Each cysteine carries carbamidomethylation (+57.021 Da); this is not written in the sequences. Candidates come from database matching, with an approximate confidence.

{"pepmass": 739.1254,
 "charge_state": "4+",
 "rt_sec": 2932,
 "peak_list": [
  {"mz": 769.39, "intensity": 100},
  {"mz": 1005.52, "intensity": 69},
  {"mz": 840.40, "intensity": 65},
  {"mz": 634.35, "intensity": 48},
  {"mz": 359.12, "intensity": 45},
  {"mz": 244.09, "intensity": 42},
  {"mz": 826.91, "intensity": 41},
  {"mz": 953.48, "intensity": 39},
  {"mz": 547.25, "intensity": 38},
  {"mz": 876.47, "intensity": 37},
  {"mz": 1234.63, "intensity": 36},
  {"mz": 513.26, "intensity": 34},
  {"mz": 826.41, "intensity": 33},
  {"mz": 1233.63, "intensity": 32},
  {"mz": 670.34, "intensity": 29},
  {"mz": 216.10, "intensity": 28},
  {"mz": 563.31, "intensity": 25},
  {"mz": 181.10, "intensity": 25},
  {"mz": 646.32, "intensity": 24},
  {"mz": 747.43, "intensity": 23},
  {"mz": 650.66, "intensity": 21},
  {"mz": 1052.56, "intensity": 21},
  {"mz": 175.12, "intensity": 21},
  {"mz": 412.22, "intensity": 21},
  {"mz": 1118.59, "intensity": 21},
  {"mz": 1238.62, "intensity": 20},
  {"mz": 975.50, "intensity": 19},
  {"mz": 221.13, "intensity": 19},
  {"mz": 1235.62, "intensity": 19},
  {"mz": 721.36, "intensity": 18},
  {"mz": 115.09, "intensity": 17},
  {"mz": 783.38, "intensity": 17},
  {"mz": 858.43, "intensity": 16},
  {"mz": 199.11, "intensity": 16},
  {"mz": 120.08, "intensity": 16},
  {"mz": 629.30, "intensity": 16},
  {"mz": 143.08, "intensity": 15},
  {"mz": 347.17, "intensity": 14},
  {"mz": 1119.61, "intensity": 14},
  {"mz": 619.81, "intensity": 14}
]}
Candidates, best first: {"QDAVSKKTFPTVNPTTGEVIGHVAEGDR": "90%"}
Formula: C127H205N37O44
Intensity explained: 58%
From protein: Aldehyde dehydrogenase X, mitochondrial (ALDH1B1, P30837)
Location: 46-73
Precursor neutral mass: 2952.472 Da
Interpreted peaks:
120.08 → immonium F
175.12 → y1
181.10 → PT-18 internal
199.11 → PT internal
216.10 → a2
244.09 → b2
347.17 → y3
412.22 → PTVN internal
513.26 → y15^3+
547.25 → y5
619.81 → y12^2+
629.30 → y6-17
646.32 → y6
670.34 → y13^2+
769.39 → y15^2+
783.38 → y7
826.41 → y16^2+
826.91 → y16^2+ 13C
840.40 → y8
953.48 → y9
1052.56 → y10
1238.62 → y12

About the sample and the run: Species sampled: Homo sapiens. The fragmentation method was HCD.